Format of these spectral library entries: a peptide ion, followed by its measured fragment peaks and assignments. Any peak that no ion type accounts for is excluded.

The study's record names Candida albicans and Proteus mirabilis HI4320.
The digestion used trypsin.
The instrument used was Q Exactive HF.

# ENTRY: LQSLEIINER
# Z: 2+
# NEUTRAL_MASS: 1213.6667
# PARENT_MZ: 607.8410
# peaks
(158.09;12.7) [y1-NH3]
(175.12;59.6) [y1]
(214.16;10.5) [a2]
(225.12;32.3) [b2-NH3]
(242.15;42.9) [b2]
(311.17;20.1) [b3-H2O]
(312.16;12.0) [b3-NH3]
(329.18;14.2) [b3]
(330.16;23.4) [SLE internal]
(401.18;14.7) [y3-NH3]
(418.20;18.9) [y3]
(443.25;13.8) [SLEI internal]
(531.29;30.3) [y4]
(644.37;39.5) [y5]
(773.41;43.6) [y6]
(886.51;23.5) [y7]
(973.53;100.0) [y8]
(1084.55;12.7) [y9-NH3]
//
Posterior probability: 99%

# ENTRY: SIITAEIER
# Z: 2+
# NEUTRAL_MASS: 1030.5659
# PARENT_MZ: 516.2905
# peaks
(145.10;3.3) [TA-CO internal]
(155.08;2.6) [TA-H2O internal]
(158.09;8.1) [y1-NH3]
(173.09;5.3) [TA internal]
(173.13;100.0) [a2]
(175.12;47.1) [y1]
(183.11;6.3) [b2-H2O]
(187.14;6.3) [IT-CO internal]
(197.13;4.5) [IT-H2O internal]
(201.09;3.7) [AE internal]
(201.12;29.5) [b2]
(215.14;7.6) [IT internal]
(243.14;4.4) [EI internal]
(284.12;2.5) [TAE-H2O internal]
(287.14;7.6) [y2-NH3]
(302.13;7.6) [TAE internal]
(304.16;2.8) [y2]
(400.22;3.8) [y3-NH3]
(415.22;4.3) [ITAE internal]
(417.25;10.2) [y3]
(546.29;6.5) [y4]
(617.33;22.7) [y5]
(718.37;43.4) [y6]
(814.44;2.9) [y7-NH3]
(831.46;33.7) [y7]
//
Posterior probability: 99%